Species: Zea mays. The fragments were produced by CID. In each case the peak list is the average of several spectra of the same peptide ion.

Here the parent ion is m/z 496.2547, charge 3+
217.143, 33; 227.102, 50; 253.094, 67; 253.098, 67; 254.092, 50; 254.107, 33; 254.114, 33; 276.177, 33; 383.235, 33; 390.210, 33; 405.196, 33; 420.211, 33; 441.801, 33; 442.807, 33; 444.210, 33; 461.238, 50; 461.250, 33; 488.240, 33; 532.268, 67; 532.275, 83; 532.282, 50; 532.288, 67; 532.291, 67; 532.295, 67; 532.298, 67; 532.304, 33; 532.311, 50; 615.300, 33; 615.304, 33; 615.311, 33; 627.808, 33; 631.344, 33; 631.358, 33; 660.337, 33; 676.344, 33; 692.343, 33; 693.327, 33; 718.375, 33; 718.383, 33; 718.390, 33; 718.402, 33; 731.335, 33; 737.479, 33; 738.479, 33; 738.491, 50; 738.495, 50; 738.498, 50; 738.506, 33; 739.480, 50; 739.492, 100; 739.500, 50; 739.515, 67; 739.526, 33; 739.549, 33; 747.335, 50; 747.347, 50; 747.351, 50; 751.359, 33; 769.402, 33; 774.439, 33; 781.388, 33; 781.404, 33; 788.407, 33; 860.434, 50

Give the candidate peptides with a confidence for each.
ITAPEEQSVAANTR, probability 0.99

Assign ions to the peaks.
y_2 at 276.177, b_4 at 383.235, y_3 at 390.210, y_4-NH3 at 444.210, y_4 at 461.250, y_9++ at 488.240, y_5 at 532.282, y_12-H2O++ at 627.808, y_6 at 631.358, y_7 at 718.383, b_7-H2O at 751.359, b_7 at 769.402

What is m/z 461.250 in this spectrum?
Identity of m/z 461.250: y_4 - the last 4 residues (ANTR), charge 1+.

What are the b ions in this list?
b4 and b7.

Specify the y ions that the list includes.
y2, y3, y4, y5, y6, y7 and y9.